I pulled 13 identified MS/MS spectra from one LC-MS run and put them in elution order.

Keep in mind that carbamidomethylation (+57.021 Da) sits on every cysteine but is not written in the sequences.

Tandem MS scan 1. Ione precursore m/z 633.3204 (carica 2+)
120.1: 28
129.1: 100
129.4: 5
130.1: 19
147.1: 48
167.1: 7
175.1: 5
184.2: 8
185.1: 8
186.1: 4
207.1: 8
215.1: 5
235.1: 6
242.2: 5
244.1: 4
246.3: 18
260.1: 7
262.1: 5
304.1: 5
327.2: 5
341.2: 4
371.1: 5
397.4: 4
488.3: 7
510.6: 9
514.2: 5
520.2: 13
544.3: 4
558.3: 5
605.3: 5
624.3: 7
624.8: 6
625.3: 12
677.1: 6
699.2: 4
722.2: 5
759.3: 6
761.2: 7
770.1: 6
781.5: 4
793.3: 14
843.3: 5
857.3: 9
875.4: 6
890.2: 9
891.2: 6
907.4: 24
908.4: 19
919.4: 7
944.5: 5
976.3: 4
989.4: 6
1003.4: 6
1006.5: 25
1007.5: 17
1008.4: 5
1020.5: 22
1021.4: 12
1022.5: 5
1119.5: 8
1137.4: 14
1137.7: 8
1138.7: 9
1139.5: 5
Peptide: KMSCTNANLVK (confidence 99%)
Assigned peaks: 147.1 [y1] | 246.3 [y2] | 544.3 [y5] | 919.4 [y8] | 1006.5 [y9] | 1137.4 [y10] | 260.1 [b2] | 722.2 [b6] | 793.3 [b7] | 907.4 [b8] | 1020.5 [b9] | 510.6 [b9++] | 129.1 [y1-H2O] | 341.2 [y3-H2O] | 989.4 [y9-NH3] | 242.2 [b2-H2O] | 1003.4 [b9-NH3] | 624.3 [precursor-H2O++] | 625.3 [precursor-NH3++] | 1007.5 [y9 isotope] | 1021.4 [b9 isotope]

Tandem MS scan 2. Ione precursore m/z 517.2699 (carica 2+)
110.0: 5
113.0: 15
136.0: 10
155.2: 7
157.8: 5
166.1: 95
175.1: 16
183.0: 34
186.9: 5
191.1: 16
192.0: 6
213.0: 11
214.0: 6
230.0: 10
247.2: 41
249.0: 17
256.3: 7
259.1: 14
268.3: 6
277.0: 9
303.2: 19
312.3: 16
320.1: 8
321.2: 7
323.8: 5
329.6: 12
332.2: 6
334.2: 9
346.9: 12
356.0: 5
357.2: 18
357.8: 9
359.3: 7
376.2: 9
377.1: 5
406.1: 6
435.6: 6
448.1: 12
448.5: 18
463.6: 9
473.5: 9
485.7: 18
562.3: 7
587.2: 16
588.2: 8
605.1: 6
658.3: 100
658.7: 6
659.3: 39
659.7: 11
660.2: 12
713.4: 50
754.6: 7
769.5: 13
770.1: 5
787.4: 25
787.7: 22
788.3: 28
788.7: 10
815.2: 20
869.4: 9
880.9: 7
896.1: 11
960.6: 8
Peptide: VM(ox)EPLTATR (confidence 99%)
Assigned peaks: 175.1 [y1] | 448.5 [y4] | 658.3 [y6] | 329.6 [y6++] | 787.4 [y7] | 247.2 [b2] | 376.2 [b3] | 259.1 [y2-NH3]

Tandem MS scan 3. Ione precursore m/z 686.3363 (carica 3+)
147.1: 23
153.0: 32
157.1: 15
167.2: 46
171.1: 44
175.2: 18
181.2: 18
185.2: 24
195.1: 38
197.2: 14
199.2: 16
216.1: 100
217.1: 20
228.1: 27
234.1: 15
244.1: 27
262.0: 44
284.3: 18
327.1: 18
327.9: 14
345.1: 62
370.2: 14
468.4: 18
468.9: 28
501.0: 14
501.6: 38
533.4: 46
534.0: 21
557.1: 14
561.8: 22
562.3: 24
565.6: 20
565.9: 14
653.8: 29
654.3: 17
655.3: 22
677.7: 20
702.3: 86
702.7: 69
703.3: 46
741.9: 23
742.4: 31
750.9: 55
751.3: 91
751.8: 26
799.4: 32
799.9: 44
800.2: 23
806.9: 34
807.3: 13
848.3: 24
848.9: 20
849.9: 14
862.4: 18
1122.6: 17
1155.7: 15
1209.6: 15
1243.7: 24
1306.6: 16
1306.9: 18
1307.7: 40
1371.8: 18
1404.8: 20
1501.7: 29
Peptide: CTTPPPPPSPTYQCLKGR (confidence 90%)
Assigned peaks: 175.2 [y1] | 1122.6 [y9] | 561.8 [y9++] | 1209.6 [y10] | 1306.6 [y11] | 653.8 [y11++] | 702.3 [y12++] | 750.9 [y13++] | 501.0 [y13+++] | 799.9 [y14++] | 533.4 [y14+++] | 565.6 [y15+++] | 262.0 [b2] | 557.1 [b5] | 654.3 [b6] | 751.3 [b7] | 848.3 [b8] | 468.4 [b9++] | 157.1 [y1-H2O] | 741.9 [y13-H2O++] | 244.1 [b2-H2O] | 345.1 [b3-H2O] | 234.1 [a2]

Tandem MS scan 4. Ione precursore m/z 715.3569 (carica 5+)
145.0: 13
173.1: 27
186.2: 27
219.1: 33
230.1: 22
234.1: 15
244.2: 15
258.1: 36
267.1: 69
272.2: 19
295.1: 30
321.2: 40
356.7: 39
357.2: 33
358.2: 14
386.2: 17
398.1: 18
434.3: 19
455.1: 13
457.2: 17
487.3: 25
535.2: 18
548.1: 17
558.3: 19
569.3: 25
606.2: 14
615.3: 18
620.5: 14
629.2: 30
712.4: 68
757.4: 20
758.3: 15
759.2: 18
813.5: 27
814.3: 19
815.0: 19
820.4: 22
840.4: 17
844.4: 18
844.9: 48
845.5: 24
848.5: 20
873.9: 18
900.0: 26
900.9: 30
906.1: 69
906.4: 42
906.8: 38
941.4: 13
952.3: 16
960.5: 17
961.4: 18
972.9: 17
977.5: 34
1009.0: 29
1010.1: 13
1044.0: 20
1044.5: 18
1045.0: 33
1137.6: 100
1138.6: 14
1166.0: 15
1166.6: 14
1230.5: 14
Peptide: GKTAVTAAGTPCQGWAAQEPHRHSIFTPQTNPR (confidence 99%)
Assigned peaks: 272.2 [y2] | 386.2 [y3] | 487.3 [y4] | 244.2 [y4++] | 615.3 [y5] | 712.4 [y6] | 356.7 [y6++] | 813.5 [y7] | 960.5 [y8] | 844.4 [y14++] | 972.9 [y16++] | 1044.0 [y18++] | 1166.0 [y20++] | 906.1 [y23+++] | 186.2 [b2] | 457.2 [b5] | 558.3 [b6] | 629.2 [b7] | 757.4 [b9] | 815.0 [b17++] | 840.4 [b10-H2O]

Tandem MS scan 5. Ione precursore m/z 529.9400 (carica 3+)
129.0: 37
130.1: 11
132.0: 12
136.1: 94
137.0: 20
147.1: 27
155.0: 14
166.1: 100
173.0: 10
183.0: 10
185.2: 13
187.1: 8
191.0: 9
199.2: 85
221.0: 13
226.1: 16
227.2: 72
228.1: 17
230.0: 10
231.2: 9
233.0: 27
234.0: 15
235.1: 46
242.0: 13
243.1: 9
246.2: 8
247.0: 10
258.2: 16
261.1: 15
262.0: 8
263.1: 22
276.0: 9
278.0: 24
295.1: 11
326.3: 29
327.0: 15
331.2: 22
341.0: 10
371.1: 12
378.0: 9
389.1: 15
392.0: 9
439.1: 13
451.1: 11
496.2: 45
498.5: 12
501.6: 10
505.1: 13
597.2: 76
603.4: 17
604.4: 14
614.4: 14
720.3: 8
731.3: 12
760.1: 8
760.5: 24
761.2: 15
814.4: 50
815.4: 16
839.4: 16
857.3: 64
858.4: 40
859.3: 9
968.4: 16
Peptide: IIVYNQPYTGYEK (confidence 99%)
Assigned peaks: 147.1 [y1] | 276.0 [y2] | 439.1 [y3] | 496.2 [y4] | 597.2 [y5] | 760.5 [y6] | 857.3 [y7] | 227.2 [b2] | 326.3 [b3] | 603.4 [b5] | 731.3 [b6] | 129.0 [y1-H2O] | 199.2 [a2] | 136.1 [Imm-Y] | 858.4 [y7 isotope]

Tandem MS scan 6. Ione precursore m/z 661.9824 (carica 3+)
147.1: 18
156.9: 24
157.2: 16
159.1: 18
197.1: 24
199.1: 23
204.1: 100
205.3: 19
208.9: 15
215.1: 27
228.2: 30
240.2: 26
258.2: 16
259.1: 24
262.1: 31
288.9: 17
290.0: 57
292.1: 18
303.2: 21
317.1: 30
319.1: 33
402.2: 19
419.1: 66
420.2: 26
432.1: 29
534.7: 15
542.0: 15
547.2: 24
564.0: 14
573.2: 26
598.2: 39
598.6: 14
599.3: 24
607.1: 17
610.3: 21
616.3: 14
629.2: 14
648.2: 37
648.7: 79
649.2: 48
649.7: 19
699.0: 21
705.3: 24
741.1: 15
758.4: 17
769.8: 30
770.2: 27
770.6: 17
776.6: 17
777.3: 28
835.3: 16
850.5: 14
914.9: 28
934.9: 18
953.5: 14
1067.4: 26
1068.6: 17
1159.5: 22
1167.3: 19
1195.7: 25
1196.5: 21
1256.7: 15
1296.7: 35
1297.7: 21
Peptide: GVCEEITGAYQKTDIDGK (confidence 99%)
Assigned peaks: 147.1 [y1] | 204.1 [y2] | 319.1 [y3] | 432.1 [y4] | 547.2 [y5] | 648.2 [y6] | 776.6 [y7] | 1067.4 [y9] | 534.7 [y9++] | 1195.7 [y11] | 598.2 [y11++] | 1296.7 [y12] | 648.7 [y12++] | 705.3 [y13++] | 769.8 [y14++] | 914.9 [y16++] | 156.9 [b2] | 317.1 [b3] | 777.3 [b14++] | 758.4 [y7-H2O] | 1196.5 [y11 isotope] | 1297.7 [y12 isotope]

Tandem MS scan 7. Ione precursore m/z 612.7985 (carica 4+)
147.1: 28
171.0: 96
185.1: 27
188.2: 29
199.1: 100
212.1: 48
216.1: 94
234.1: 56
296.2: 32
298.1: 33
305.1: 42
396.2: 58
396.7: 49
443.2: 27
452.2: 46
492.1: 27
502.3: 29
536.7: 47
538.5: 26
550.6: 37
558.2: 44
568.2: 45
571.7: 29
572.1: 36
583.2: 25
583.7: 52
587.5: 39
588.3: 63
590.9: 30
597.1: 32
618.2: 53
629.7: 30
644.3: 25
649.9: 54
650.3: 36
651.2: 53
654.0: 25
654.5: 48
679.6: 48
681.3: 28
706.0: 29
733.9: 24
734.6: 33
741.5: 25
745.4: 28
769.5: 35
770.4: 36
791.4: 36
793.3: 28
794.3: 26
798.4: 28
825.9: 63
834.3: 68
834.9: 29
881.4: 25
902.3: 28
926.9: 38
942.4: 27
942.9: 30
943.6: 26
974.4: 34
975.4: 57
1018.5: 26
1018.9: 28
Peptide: TPNTSPAELKDM(ox)VEKHSDFASK (confidence 99%)
Assigned peaks: 147.1 [y1] | 234.1 [y2] | 305.1 [y3] | 452.2 [y4] | 791.4 [y7] | 769.5 [y13++] | 825.9 [y14++] | 974.4 [y17++] | 1018.5 [y18++] | 199.1 [b2] | 798.4 [b8] | 881.4 [y15-H2O++] | 171.0 [a2] | 396.2 [b4-H2O or y7++]

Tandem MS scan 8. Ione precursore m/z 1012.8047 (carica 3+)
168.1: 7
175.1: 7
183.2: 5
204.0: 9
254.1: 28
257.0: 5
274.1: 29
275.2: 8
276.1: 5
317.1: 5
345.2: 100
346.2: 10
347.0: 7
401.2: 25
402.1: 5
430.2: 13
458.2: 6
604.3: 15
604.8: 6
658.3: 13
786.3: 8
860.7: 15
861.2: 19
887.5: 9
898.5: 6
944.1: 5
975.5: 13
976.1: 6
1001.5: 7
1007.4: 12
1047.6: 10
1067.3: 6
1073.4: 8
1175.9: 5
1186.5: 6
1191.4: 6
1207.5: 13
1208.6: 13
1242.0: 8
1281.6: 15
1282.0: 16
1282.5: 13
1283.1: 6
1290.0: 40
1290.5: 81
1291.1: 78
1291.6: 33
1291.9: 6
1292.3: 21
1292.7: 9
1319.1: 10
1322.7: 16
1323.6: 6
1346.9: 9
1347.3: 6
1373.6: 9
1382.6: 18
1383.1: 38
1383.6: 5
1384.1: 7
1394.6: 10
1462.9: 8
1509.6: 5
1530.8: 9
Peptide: LCAIPNLRENYGELADCCTKQEPER (confidence 99%)
Assigned peaks: 175.1 [y1] | 401.2 [y3] | 658.3 [y5] | 786.3 [y6] | 887.5 [y7] | 1047.6 [y8] | 1207.5 [y9] | 604.3 [y9++] | 1322.7 [y10] | 1242.0 [y20++] | 1290.5 [y21++] | 860.7 [y21+++] | 1346.9 [y22++] | 1382.6 [y23++] | 975.5 [y24+++] | 274.1 [b2] | 345.2 [b3] | 458.2 [b4] | 1530.8 [b13] | 317.1 [a3] | 430.2 [a4] | 1373.6 [y23-NH3++ or y23-H2O++] | 402.1 [y3 isotope] | 1323.6 [y10 isotope]

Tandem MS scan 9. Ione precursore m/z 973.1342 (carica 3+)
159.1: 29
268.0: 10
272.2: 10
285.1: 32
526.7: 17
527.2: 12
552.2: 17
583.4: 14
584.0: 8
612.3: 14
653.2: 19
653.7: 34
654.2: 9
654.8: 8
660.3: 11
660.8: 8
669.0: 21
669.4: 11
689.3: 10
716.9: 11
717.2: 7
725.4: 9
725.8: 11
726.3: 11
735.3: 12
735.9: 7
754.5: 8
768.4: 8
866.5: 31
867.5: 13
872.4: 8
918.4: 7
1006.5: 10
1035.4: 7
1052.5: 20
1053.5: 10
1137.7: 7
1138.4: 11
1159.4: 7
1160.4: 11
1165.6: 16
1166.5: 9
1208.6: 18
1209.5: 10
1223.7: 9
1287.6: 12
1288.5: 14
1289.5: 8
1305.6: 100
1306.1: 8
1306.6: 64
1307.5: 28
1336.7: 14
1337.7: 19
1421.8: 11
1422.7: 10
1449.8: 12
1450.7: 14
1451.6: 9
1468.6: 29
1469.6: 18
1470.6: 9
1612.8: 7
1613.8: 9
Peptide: QRPGQGLEWIGNIYPSDSETHYNQK (confidence 90%)
Assigned peaks: 552.2 [y4] | 689.3 [y5] | 1006.5 [y8] | 1208.6 [y10] | 1305.6 [y11] | 653.7 [y11++] | 1468.6 [y12] | 735.3 [y12++] | 285.1 [b2] | 866.5 [b8] | 1052.5 [b9] | 526.7 [b9++] | 1165.6 [b10] | 583.4 [b10++] | 1336.7 [b12] | 669.0 [b12++] | 1449.8 [b13] | 725.4 [b13++] | 1612.8 [b14] | 1287.6 [y11-H2O] | 1288.5 [y11-NH3] | 1035.4 [b9-NH3] | 1137.7 [a10] | 716.9 [b13-NH3++ or b13-H2O++] | 159.1 [Imm-W] | 867.5 [b8 isotope] | 1053.5 [b9 isotope] | 1166.5 [b10 isotope] | 1209.5 [y10 isotope] | 1289.5 [y11-NH3 isotope] | 1469.6 [y12 isotope] | 1613.8 [b14 isotope]

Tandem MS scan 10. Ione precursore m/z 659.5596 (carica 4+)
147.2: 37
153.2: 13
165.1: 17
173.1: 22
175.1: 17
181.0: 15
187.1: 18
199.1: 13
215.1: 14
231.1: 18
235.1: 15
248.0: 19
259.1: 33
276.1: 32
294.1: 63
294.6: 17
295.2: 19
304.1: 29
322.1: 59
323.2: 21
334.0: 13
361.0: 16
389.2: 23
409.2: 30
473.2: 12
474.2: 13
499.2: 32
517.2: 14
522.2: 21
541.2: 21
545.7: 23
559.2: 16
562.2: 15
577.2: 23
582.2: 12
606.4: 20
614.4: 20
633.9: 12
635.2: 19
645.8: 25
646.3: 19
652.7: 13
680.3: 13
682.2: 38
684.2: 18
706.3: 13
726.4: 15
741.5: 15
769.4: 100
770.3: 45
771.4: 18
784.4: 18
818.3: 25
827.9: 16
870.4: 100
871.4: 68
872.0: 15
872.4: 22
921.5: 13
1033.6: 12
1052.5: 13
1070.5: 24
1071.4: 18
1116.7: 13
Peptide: SPHPPEKCVEEFQSLTSCLDFK (confidence 99%)
Assigned peaks: 147.2 [y1] | 409.2 [y3] | 522.2 [y4] | 682.2 [y5] | 769.4 [y6] | 870.4 [y7] | 1070.5 [y9] | 322.1 [b3] | 259.1 [b5++] | 645.8 [b11++] | 276.1 [y2-H2O] | 1052.5 [y9-H2O] | 304.1 [b3-H2O] | 294.1 [y2 or a3] | 770.3 [y6 isotope] | 871.4 [y7 isotope] | 1071.4 [y9 isotope]

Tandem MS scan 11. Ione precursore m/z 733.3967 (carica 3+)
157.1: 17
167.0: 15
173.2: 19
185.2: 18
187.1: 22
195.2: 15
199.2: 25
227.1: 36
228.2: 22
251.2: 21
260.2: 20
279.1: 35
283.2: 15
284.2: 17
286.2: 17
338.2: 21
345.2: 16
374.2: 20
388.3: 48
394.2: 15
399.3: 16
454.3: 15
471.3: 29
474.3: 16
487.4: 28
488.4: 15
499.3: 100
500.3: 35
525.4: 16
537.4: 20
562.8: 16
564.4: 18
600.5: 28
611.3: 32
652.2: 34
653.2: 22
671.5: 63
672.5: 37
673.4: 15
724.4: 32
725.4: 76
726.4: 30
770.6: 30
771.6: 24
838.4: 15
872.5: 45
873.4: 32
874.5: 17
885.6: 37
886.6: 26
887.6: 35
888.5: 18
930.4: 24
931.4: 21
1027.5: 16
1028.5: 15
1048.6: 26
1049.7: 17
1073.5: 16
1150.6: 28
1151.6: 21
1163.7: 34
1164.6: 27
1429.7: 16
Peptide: KAEGIPEFYDYDVALVKLK (confidence 99%)
Assigned peaks: 260.2 [y2] | 388.3 [y3] | 487.4 [y4] | 600.5 [y5] | 671.5 [y6] | 770.6 [y7] | 885.6 [y8] | 1048.6 [y9] | 1163.7 [y10] | 499.3 [b5] | 725.4 [b7] | 872.5 [b8] | 1150.6 [b10] | 471.3 [a5] | 500.3 [b5 isotope] | 726.4 [b7 isotope] | 873.4 [b8 isotope] | 886.6 [y8 isotope] | 1049.7 [y9 isotope] | 1151.6 [b10 isotope] | 1164.6 [y10 isotope]

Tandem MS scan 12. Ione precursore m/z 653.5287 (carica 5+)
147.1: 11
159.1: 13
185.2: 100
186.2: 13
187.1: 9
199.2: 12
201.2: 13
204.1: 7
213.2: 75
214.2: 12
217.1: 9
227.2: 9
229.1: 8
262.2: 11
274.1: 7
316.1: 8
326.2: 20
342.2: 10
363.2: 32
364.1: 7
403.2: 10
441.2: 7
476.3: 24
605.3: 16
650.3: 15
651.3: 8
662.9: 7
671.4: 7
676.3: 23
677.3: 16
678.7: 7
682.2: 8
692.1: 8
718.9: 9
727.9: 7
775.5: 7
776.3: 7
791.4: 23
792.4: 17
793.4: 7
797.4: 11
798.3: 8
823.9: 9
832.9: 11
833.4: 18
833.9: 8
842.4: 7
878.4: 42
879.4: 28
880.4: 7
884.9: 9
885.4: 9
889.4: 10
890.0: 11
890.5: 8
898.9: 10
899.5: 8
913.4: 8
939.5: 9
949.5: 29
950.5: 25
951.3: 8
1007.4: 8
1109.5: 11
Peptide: VLIVEPEGIKQEHTFSSLFCASDAEISEK (confidence 90%)
Assigned peaks: 147.1 [y1] | 363.2 [y3] | 476.3 [y4] | 605.3 [y5] | 676.3 [y6] | 791.4 [y7] | 878.4 [y8] | 949.5 [y9] | 1109.5 [y10] | 213.2 [b2] | 326.2 [b3] | 185.2 [a2] | 650.3 [precursor-H2O^5] | 364.1 [y3 isotope] | 879.4 [y8 isotope]

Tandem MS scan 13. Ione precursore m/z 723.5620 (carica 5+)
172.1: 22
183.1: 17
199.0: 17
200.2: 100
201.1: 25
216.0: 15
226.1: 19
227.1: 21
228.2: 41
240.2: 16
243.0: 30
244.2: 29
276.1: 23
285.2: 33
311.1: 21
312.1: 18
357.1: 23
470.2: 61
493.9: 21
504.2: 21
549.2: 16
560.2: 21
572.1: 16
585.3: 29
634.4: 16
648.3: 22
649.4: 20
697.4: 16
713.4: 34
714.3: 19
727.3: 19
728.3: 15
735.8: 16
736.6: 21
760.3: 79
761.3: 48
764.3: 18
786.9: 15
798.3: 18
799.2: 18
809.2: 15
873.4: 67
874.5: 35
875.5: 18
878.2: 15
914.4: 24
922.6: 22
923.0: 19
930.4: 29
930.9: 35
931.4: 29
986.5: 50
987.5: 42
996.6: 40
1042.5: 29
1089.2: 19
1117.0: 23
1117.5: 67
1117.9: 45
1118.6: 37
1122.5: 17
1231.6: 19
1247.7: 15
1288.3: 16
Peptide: LSQPEDQDQINIGNAMFIEKDLQILAEFHEK (confidence 90%)
Assigned peaks: 276.1 [y2] | 560.2 [y4] | 760.3 [y6] | 873.4 [y7] | 986.5 [y8] | 493.9 [y8++] | 735.8 [y12++] | 930.9 [y15++] | 1117.5 [y19++] | 798.3 [b7] | 878.2 [b16++] | 183.1 [b2-H2O] | 311.1 [b3-H2O] | 761.3 [y6 isotope] | 874.5 [y7 isotope]

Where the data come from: Organism of origin: Mus musculus. Proteins were proteolysed with trypsin. Fragment masses are of low resolution, good to about 0.5 m/z.